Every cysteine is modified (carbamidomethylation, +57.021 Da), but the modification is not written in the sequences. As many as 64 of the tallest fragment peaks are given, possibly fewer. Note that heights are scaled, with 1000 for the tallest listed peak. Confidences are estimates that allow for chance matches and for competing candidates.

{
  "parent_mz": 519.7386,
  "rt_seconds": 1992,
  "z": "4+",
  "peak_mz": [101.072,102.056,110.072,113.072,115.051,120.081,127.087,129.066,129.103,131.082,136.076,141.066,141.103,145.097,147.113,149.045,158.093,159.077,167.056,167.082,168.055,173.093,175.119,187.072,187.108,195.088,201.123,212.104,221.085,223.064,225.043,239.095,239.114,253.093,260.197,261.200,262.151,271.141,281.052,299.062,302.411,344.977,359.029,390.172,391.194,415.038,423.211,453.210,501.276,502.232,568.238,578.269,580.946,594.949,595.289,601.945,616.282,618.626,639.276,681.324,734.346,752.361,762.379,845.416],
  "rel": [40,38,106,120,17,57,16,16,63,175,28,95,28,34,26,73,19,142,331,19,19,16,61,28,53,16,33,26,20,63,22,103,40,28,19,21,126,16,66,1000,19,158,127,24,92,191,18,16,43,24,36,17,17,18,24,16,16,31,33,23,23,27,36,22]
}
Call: GTADVTHDLQEM[Oxidation]K[GG]EESR
Estimated probability: 90%
Not ruled out: nothing close
Elemental formula: C82H134N26O35S | Intensity explained: 25% | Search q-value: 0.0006 | Protein: Solute carrier family 2, facilitated glucose transporter member 1 (SLC2A1, P11166) | Taxon: Homo sapiens | Neutral mass: 2074.925 Da | Order not fixed by the main ion series: G1-T2, D4-M12, K13-E14
Matched peaks:
m/z 101.072: Imm-Q
m/z 102.056: Imm-E
m/z 110.072: Imm-H
m/z 131.082: a2
m/z 141.066: b2-H2O
m/z 158.093: y1-NH3
m/z 159.077: b2
m/z 175.119: y1
m/z 212.104: b3-H2O
m/z 262.151: y2
m/z 390.172: b8-H2O++
m/z 391.194: y3
m/z 453.210: int(DVTH)
m/z 502.232: y4-H2O
m/z 616.282: y14+++
m/z 762.379: y5
m/z 845.416: y6-CH4SO

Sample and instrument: The sample derives from Homo sapiens. Lysis in SDC buffer, reduction/alkylation, trypsin/LysC digestion; basic reversed-phase fractionation into 96 fractions concatenated into pools; K-ε-GG antibody diGly enrichment; nanoLC (50 cm C18) on Q Exactive HF-X, DDA Top12 HCD for library. Recorded for this sample: strain: U2OS; material: cells; treatment: MG132 (proteasome inhibitor); dose: 10 µM; time: 4 h; medium: DMEM with 10% fetal bovine serum; extract: diGly (K-ε-GG) antibody enrichment; fraction: pool P2. Peptides were produced with trypsin as the protease. The fragments were produced by HCD.